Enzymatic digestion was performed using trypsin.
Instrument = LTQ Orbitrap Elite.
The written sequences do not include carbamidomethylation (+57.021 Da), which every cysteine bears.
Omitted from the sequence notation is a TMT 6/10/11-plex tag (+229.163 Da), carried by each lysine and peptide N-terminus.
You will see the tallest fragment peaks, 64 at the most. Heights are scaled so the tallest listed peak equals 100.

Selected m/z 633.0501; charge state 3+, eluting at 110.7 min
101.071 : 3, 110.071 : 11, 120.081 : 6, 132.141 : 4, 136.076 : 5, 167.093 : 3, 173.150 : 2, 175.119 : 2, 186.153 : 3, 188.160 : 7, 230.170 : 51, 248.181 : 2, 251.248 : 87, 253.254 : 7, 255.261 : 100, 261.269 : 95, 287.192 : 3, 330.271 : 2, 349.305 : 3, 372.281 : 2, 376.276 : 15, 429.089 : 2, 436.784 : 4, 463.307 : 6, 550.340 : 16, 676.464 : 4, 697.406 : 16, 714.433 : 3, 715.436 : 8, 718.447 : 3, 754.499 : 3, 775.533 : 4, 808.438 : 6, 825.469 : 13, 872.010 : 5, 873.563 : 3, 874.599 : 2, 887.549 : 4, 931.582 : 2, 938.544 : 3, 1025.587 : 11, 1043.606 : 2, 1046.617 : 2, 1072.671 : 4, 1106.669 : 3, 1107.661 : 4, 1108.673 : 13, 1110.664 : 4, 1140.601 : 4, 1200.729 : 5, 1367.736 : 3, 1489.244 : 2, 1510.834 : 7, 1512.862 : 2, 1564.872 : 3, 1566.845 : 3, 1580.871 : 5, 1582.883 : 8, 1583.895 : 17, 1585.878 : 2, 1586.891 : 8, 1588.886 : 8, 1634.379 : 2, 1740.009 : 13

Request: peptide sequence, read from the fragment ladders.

Neutral mass 1896.128 Da (precursor m/z 633.0501, 3+).

y ions in order from the C-terminus, measured from water plus a proton (19.018):
y1 376.276: +357.258 = K(+229.16)
y2 463.307: +87.031 = S
y3 550.340: +87.033 = S
y4 697.406: +147.066 = F
y5 825.469: +128.063 = Q
y6 938.544: +113.075 = L/I
y7 1025.587: +87.043 = S
y8 1140.601: +115.014 = D
MH+ exceeds the last y ion by 756.53, corresponding to a gap (residues unknown)

b ladder, read from the N-terminal end, beginning with a proton (1.007):
b1 287.192: +286.185 = G with the terminal +229.16
b? 1072.671: +785.479 = a gap (residues unknown)
b? 1200.729: +128.058 = Q

The complement of y 1140.601 lies 470.35 from b 287.192: a gap that may be K(+229.16) + L/I (this step gives no order)

These singly charged ions give only part of the sequence: G(470.35 Da)DSLQFSSK. Mass does not tell L from I, so L stands for either.

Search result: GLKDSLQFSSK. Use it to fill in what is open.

470.35 = LK[TMT6plex] (calculated 470.342)
Its calculated mass is 1896.129 Da, and the precursor gives 1896.128.

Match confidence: 99%
Peak labels: 101.071 Q immonium; 120.081 F immonium; 230.170 whole tag; 287.192 b1; 372.281 a2; 376.276 y1; 436.784 b4^2+; 463.307 y2; 550.340 y3; 697.406 y4; 808.438 y5-NH3; 825.469 y5; 938.544 y6; 1025.587 y7; 1072.671 b6; 1140.601 y8; 1200.729 b7